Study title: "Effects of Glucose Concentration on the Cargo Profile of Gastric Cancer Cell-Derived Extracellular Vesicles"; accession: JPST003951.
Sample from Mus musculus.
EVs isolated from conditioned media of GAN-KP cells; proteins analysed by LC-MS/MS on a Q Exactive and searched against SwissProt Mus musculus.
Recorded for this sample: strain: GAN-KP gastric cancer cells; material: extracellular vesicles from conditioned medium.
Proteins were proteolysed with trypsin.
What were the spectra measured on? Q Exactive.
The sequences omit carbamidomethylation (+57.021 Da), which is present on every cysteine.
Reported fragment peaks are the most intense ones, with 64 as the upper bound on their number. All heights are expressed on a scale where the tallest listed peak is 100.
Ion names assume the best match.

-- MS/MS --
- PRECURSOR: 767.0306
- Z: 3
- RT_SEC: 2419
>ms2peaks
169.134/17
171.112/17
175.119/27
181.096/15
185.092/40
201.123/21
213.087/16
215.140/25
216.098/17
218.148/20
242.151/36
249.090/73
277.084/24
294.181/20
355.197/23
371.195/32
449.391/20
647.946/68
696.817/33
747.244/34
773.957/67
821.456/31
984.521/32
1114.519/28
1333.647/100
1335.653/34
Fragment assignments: 175.119 = y1 +R; 821.456 = y7; 984.521 = y8 +Y; 1333.647 = y11 +PHD; 277.084 = b2 +M(ox)E; 213.087 = b2-CH4SO; 249.090 = a2
Interpretation: M(ox)EPTLSQYPHDYPYSLVSR (0.90)
Mods: oxidation on M1
Chemical formula: C103H151N25O33S
Theoretical neutral mass: 2298.0627 Da
Precursor mass error: +3.2 ppm
Explained intensity: 35%
Bonds covered: 5 of 18
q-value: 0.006
Protein match: Transmembrane protein 214 (Tmem214, Q8BM55)
Observed mass: 2298.070 Da